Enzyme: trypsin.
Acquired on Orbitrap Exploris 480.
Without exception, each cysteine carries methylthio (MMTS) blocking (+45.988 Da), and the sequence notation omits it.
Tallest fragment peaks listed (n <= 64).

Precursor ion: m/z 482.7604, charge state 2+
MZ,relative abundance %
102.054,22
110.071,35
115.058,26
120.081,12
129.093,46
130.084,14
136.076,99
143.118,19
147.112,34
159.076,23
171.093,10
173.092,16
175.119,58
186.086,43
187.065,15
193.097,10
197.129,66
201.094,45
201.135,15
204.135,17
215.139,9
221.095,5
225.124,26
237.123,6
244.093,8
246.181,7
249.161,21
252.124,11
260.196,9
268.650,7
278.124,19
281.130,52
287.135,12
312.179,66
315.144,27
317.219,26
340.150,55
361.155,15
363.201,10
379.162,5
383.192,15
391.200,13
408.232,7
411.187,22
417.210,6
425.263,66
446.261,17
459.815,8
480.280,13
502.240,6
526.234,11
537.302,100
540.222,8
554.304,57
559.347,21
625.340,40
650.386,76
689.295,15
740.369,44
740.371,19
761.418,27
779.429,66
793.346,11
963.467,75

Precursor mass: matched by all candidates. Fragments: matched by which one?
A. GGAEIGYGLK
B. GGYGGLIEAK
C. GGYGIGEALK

A: GGAEIGYGLK. Matched b and y ions by option: 8 for A, 1 for B and 2 for C.

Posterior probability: 99%
Fragment ions: 102.05 (imm. E), 130.08 (y1-NH3), 136.08 (imm. Y), 147.11 (y1), 186.09 (b3), 260.20 (y2), 317.22 (y3), 391.20 (int IGYG), 480.28 (y4), 537.30 (y5), 650.39 (y6), 761.42 (y7-H2O), 779.43 (y7)